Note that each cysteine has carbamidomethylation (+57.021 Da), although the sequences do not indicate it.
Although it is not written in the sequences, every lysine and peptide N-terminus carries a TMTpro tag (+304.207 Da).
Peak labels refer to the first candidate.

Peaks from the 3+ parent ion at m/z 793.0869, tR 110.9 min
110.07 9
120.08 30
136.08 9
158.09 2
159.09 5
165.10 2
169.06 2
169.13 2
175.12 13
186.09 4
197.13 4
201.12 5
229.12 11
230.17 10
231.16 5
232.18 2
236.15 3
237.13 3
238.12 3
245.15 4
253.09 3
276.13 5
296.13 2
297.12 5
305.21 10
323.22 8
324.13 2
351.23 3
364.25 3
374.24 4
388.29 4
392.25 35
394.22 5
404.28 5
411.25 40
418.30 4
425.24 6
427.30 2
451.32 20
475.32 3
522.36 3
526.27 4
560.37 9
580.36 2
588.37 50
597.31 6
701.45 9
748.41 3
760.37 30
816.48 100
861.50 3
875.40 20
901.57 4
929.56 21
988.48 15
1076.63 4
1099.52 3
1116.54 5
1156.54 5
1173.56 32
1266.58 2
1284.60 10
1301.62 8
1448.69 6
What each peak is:
b5+	816.48
b3+	588.37
y3+	411.25
b1+	392.25
y10+	1173.56
imm F	120.08
y6+	760.37
b6+	929.56
y7+	875.40
y8+	988.48
y1+	175.12
LD internal	229.12
y11-NH3+	1284.60
tag ion	305.21
b4+	701.45
imm Y	136.08
imm H	110.07
a3+	560.37
y11+	1301.62
y12+	1448.69
y5+	597.31
PVLD internal	425.24
y10-NH3+	1156.54
LD-CO internal	201.12
y3-NH3+	394.22
y9+	1116.54
FQ internal	276.13
b7+	1076.63
y4+	526.27
a6+	901.57
PV internal	197.13
QG internal	186.09
y9-NH3+	1099.52
a1+	364.25
DH internal	253.09
HV internal	237.13
y1-NH3+	158.09
ADH internal	324.13
PV-CO internal	169.13
Top candidate: SPVLDLFQGQLDYADHVR
Confidence in the match: confident
PTMs: only the fixed ones
Formula: C101[13C]7H166N26[15N]2O32
Monoisotopic mass: 2376.2398 Da
Share of listed intensity explained: 83%
Backbone bonds with an ion: 15 of 17
Species: Mus musculus
Precursor neutral mass: 2376.239 Da
Order not fixed by the main ion series: P2-V3, H16-V17

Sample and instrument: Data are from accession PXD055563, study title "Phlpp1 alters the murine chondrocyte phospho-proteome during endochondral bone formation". The sample is from Mus musculus. Experimental condition: material: chondrocytes; extract: total protein (unenriched); fraction: 10. The digest was prepared with trypsin. Data acquired on Orbitrap Fusion Lumos.